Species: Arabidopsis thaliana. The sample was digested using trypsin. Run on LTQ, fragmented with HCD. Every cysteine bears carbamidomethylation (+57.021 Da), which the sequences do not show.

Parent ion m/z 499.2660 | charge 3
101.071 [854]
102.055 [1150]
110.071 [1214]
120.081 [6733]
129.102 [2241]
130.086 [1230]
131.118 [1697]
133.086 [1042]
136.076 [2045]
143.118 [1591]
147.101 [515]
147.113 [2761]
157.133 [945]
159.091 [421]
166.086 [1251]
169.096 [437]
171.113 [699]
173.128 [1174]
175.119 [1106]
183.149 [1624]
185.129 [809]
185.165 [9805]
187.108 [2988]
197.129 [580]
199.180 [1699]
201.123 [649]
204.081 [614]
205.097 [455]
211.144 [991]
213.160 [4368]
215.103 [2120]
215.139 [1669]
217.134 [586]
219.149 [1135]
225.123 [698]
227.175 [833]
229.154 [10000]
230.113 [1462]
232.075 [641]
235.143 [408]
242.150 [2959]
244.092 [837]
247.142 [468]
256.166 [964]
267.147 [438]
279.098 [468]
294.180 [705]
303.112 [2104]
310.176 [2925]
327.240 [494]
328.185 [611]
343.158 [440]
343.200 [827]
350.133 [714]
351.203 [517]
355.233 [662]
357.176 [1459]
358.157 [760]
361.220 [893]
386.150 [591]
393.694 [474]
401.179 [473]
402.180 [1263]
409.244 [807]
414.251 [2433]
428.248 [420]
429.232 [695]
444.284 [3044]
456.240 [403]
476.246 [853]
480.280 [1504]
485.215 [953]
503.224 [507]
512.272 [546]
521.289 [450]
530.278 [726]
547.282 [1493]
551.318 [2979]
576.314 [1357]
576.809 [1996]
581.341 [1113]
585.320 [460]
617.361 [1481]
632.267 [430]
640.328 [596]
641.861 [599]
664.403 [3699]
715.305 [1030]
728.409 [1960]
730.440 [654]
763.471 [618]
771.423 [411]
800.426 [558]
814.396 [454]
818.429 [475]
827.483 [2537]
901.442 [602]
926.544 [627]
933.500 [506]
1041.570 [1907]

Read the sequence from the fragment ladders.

Converting the precursor at m/z 499.2660 (3+) to neutral mass gives 1494.776 Da.

y-ion series, C-terminus onward, starting at 19.018 (water plus a proton):
y1 147.113: +128.095 = K
y2 310.176: +163.063 = Y
y3 409.244: +99.068 = V
y4 480.280: +71.036 = A
y5 551.318: +71.038 = A
y6 664.403: +113.085 = L/I
y7 763.471: +99.068 = V
From the final y ion to the full peptide (MH+): 732.31 = a gap, left open

b series | from N-terminus | start H+ (1.007):
b2 232.075: +231.068 = maybe A + C(+57.02); order not shown
b3 303.112: +71.037 = A
b4 402.180: +99.068 = V
b5 503.224: +101.044 = T
b6 632.267: +129.043 = E

From b 632.267, y 763.471 and the neutral mass: 101.05 = T

These singly charged ions give only part of the sequence: <231.068>AVTETVLAAVYK. Each L may be isoleucine.

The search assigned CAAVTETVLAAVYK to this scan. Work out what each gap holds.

- C[Carbamidomethyl]A: calculated 231.068, observed 231.068
Whole peptide: calculated 1494.775 Da, measured 1494.776.

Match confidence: very high
Fragment annotation: 147.113 is y1 | 310.176 is y2 | 409.244 is y3 | 480.280 is y4 | 551.318 is y5 | 664.403 is y6 | 763.471 is y7 | 232.075 is b2 | 303.112 is b3 | 402.180 is b4 | 503.224 is b5 | 632.267 is b6 | 129.102 is y1-H2O | 130.086 is y1-NH3 | 485.215 is b5-H2O | 715.305 is b7-H2O | 204.081 is a2 | 102.055 is imm E | 136.076 is imm Y
Further peaks fit a co-eluting peptide: VLLQDVVFHPSLK, charge 3, m/z 498.96; its peaks: 213.160 is b2 | 444.284 is y4 | 581.341 is y5 | 728.409 is y6 | 926.544 is y8 | 1041.570 is y9